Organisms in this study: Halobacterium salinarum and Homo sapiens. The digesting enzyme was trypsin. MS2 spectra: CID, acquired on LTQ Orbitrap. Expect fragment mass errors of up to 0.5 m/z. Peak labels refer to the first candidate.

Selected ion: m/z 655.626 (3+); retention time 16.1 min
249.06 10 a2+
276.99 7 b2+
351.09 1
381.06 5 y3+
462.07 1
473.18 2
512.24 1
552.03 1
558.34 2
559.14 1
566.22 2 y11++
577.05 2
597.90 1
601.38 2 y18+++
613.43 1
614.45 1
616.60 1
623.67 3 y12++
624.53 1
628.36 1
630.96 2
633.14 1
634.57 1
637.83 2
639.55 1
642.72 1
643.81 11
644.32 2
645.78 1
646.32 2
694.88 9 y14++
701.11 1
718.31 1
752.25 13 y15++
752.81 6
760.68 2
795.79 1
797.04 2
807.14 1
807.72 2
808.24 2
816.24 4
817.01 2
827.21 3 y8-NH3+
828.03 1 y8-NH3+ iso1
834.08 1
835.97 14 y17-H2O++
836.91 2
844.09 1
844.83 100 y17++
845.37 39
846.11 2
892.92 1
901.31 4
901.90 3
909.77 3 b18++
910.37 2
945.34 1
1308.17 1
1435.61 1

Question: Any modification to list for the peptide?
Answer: Nope.

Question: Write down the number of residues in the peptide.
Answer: Length: 19 residues.

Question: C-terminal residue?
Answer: Lysine [K].

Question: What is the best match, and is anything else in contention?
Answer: YLGQDAADGETGSSTMPHK (0.99)

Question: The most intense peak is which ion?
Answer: The ion y17++ gives the peak at m/z 844.83; it corresponds to the last 17 residues (GQDAADGETGSSTMPHK), charge 2+.